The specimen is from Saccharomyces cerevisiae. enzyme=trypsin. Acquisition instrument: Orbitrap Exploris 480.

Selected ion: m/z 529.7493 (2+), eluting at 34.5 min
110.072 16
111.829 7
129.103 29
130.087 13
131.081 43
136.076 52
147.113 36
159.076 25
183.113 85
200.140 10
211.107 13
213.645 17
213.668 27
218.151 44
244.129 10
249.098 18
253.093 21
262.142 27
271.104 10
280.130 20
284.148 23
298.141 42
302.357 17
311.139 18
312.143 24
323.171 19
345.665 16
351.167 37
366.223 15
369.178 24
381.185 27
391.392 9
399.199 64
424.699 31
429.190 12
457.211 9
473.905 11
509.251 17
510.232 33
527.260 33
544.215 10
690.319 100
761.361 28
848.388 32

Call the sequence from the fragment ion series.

Precursor m/z 529.7493, charge 2+, neutral mass 1057.484 Da.

y ladder (C-terminus first), start = water + proton (19.018):
y1 147.113: +128.095 = K
y2 262.142: +115.029 = D
y3 399.199: +137.057 = H
y4 527.260: +128.061 = Q
y5 690.319: +163.059 = Y
y6 761.361: +71.042 = A
y7 848.388: +87.027 = S
Taking the last y ion from MH+ leaves 210.10 = a gap, left open

b ladder from the N-terminus, baseline proton = 1.007:
b 211.107: +210.100 = a gap, left open
b 298.141: +87.034 = S
b 369.178: +71.037 = A

Combined: <210.100>SAYQHDK. These steps give only the mass of each gap.

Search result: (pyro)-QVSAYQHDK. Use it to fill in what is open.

(pyro)-QV weighs 210.100, for the gap of 210.100.
Its calculated mass is 1057.483 Da, and the precursor gives 1057.484.

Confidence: secure, 99%
Annotation:
- 110.072: imm H
- 129.103: y1-18
- 130.087: y1-17
- 131.081: internal-SA-28
- 136.076: imm Y
- 147.113: y1
- 159.076: internal-SA
- 183.113: a2
- 211.107: b2
- 244.129: y2-18
- 253.093: internal-HD
- 262.142: y2
- 280.130: b3-18
- 298.141: b3
- 345.665: y5^2
- 351.167: b4-18
- 369.178: b4
- 381.185: y6^2
- 399.199: y3
- 424.699: y7^2
- 429.190: internal-YQH
- 509.251: y4-18
- 510.232: y4-17
- 527.260: y4
- 544.215: internal-YQHD
- 690.319: y5
- 761.361: y6
- 848.388: y7